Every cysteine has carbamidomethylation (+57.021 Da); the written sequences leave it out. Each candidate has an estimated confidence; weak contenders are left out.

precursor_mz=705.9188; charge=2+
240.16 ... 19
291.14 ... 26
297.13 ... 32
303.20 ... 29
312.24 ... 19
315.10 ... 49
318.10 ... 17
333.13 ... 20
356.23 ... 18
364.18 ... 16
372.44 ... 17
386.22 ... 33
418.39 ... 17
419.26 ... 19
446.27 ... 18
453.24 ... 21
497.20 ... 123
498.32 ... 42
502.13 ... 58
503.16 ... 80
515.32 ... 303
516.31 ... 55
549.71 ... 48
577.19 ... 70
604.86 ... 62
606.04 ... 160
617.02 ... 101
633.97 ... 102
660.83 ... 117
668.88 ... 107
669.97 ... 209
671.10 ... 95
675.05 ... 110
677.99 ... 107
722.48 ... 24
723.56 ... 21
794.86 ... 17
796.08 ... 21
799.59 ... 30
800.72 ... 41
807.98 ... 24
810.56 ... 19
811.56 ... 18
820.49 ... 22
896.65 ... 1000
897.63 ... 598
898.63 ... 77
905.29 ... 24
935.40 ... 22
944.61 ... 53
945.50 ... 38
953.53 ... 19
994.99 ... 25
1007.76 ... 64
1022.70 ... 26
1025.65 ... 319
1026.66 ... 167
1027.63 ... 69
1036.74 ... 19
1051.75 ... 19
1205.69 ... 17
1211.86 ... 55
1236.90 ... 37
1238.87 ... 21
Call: SLGKEPVVVLVDR
Est. probability: 0.99
Error: -0.8 ppm
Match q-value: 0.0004
Precursor neutral mass: 1409.823 Da
Order taken from the database: S1-L2, G3-K4, V9-L10, V11-D12
Fragment annotation:
- 386.22: b4
- 497.20: b5-H2O
- 515.32: b5
- 516.31: b5 isotope
- 606.04: y11²⁺
- 799.59: y7
- 810.56: b8
- 896.65: y8
- 897.63: y8 isotope
- 1007.76: y9-H2O
- 1022.70: b10
- 1025.65: y9
- 1026.66: y9 isotope
- 1236.90: b12

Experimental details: Source organism: Populus tremula x Populus alba. The enzyme used for digestion was trypsin. Tandem mass spectra were obtained on LTQ Orbitrap Velos. Fragments were measured at unit resolution, so match them within 0.5 m/z.